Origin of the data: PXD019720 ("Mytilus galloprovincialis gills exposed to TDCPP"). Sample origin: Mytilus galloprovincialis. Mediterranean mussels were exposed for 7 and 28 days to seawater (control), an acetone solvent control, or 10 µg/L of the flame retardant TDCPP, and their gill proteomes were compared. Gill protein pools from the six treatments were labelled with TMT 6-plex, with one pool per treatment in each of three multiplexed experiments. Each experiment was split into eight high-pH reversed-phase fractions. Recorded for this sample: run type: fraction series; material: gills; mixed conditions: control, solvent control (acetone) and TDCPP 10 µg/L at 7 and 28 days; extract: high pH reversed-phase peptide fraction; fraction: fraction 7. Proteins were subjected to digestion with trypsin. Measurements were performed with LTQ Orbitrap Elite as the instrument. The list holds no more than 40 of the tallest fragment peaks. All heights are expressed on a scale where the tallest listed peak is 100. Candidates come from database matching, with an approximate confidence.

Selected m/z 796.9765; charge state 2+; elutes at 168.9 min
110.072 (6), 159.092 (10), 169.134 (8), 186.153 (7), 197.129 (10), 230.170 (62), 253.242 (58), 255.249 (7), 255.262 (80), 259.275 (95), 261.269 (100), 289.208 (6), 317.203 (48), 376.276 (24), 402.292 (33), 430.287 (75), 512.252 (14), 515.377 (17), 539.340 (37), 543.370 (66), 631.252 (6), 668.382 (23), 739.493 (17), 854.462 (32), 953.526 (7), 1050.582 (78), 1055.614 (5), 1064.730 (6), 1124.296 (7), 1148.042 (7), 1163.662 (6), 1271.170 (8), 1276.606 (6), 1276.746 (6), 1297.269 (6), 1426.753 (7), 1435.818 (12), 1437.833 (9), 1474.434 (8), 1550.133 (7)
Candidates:
1. (+229.16)-SLLPVWEYK(+229.16) [0.99]
PTMs: a TMT 6/10/11-plex tag on the N-terminus and a TMT 6/10/11-plex tag on K9; Chemical formula: C72[13C]8H123N13[15N]2O18; Calculated mass: 1591.9380 Da; Precursor error: +0.3 ppm; Bond coverage: 8 of 8; Taxon: Mytilus galloprovincialis
Fragment annotation: 159.092 (W immonium); 169.134 (int. PV-CO); 197.129 (int. PV); 230.170 (intact tag); 289.208 (a1); 317.203 (b1); 376.276 (y1); 402.292 (a2); 430.287 (b2); 512.252 (int. PVWE); 515.377 (a3); 539.340 (y2); 543.370 (b3); 668.382 (y3); 739.493 (b5); 854.462 (y4); 953.526 (y5); 1050.582 (y6); 1163.662 (y7); 1276.746 (y8)